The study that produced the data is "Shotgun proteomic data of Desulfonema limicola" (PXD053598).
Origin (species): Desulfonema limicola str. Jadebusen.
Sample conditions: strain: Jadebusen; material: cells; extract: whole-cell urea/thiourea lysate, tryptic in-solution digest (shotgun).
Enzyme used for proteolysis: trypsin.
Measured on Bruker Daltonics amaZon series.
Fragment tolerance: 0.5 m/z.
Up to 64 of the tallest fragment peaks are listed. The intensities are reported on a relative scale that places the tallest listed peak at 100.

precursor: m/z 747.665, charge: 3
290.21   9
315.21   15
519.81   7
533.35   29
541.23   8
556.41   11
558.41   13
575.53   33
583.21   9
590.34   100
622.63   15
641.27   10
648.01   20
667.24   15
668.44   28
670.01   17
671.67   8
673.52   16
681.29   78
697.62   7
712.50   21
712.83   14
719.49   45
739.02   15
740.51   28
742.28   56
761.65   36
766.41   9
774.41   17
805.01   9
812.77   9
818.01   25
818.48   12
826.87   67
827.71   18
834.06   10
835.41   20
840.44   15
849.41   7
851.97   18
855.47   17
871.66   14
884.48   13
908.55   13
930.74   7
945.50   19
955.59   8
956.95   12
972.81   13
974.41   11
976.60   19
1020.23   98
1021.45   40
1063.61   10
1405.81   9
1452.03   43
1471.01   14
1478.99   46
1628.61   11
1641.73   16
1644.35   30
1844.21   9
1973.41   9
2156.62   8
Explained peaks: 290.21: y2, 533.35: y4, 556.41: y13^3+, 558.41: b5-17, 575.53: b5, 583.21: b9^2+, 590.34: y5, 648.01: b10^2+, 667.24: y11^2+, 712.50: b11^2+, 719.49: y6, 761.65: b12^2+, 818.48: y7, 826.87: b13^2+, 834.06: y13^2+, 908.55: b7, 976.60: b16^2+, 1020.23: y16^2+, 1405.81: b11-18
Leading candidate: SNPYIFWKEEEVEGGWDR
P(correct): 99%
Mods: none
Backbone bonds with an ion: 10 of 17
Protein: Sulfite reductase, dissimilatory-type, subunit alpha (dsrA, A0A975GFS2)
Neutral mass: 2239.973 Da